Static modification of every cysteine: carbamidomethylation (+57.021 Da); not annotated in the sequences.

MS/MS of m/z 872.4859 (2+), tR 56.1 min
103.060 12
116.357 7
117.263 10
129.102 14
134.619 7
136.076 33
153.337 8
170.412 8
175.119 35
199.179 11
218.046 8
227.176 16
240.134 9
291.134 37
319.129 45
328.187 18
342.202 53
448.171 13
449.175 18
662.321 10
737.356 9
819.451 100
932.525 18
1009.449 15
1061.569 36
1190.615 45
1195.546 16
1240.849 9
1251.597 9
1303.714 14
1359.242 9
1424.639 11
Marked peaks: 136.08 (Y immonium), 175.12 (y1), 199.18 (a2), 227.18 (b2), 328.19 (int(LDV)), 342.20 (b3), 819.45 (y7), 932.53 (y8), 1061.57 (y9), 1190.62 (y10), 1303.71 (y11)
Peptide: ILDVLEEIPKNAAYR (confidence 99%)
Elemental formula: C79H130N20O24; Theoretical neutral mass: 1742.9567 Da; Cleavages seen: 8 of 14; Organism: Homo sapiens; Precursor neutral mass: 1742.957 Da; Residues whose order the peaks leave open: P9-Y14

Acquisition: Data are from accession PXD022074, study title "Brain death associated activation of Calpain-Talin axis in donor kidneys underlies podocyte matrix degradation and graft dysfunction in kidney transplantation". The sample material stems from Homo sapiens. The sample: run type: fraction series; material: kidney cortex biopsy, pooled; fraction: gel slice 23. Proteins were cut into peptides with trypsin. The instrument used was Q Exactive HF.